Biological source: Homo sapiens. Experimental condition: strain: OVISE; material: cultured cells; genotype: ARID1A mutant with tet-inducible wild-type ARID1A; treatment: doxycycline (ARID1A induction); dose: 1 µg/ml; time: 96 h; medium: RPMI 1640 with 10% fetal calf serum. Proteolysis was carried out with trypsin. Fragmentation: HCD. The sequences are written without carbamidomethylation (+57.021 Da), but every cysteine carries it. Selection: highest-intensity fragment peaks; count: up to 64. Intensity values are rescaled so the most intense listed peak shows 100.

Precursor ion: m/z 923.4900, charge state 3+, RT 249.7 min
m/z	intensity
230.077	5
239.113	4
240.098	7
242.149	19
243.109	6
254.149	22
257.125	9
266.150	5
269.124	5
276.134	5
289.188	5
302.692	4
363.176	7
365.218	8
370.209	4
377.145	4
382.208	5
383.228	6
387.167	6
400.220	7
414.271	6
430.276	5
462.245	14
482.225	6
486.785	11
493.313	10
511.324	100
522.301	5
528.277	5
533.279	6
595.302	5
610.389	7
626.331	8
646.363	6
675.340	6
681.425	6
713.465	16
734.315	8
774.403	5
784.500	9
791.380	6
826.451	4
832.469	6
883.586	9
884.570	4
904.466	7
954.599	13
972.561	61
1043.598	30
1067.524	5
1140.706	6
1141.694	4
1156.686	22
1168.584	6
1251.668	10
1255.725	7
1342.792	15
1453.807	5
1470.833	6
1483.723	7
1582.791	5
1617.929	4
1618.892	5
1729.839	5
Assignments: 414.271 y4; 511.324 y5 +P; 610.389 y6 +V; 681.425 y7 +A; 972.561 y10 +PGH; 486.785 y10++; 1043.598 y11 +A; 522.301 y11++; 1156.686 y12 +L; 1342.792 y14 +SV; 1470.833 y15 +Q; 1617.929 y16 +F; 400.220 b4; 528.277 b5 +Q; 675.340 b6 +F; 774.403 b7 +V; 1453.807 y15-NH3; 254.149 b3-H2O; 382.208 b4-H2O; 1168.584 b22-H2O++; 230.077 internal DN; 242.149 internal LQ; 257.125 internal QQ; 266.150 internal PPA; 276.134 internal QF; 363.176 internal APGH; 365.218 internal AVPP; 370.209 internal LQQ; 377.145 internal DNF; 462.245 internal PGHAV
Proposed peptides: {"GTLQQFVDNFFQSVLAPGHAVPPAVK with an M+1 precursor": 0.70, "GTLQQFVDN(+0.98)FFQSVLAPGHAVPPAVK": 0.10, "GTLQQFVDNFFQ(+0.98)SVLAPGHAVPPAVK": 0.10}
Protein: Plexin-B2 (PLXNB2, O15031) | Neutral mass: 2767.448 Da (M+1 peak)